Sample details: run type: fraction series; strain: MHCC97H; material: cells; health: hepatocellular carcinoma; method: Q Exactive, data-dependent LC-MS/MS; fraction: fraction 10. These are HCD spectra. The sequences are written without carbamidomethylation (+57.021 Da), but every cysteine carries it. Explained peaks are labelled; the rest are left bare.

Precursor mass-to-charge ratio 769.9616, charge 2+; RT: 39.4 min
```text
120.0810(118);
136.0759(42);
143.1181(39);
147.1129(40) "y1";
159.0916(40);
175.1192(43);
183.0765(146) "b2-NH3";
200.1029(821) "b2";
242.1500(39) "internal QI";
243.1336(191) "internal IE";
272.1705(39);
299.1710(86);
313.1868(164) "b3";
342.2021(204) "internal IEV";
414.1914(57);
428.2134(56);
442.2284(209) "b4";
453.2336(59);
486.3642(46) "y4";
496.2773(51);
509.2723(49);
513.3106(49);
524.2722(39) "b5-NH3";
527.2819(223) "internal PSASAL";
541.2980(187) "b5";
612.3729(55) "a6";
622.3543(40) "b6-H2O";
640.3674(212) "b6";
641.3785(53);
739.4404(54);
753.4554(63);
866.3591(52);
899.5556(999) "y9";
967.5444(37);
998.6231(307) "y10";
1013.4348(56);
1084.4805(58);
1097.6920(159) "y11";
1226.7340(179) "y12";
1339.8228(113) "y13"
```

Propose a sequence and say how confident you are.
AQIEVVPSASALIIK
Estimated confidence: very high, 99%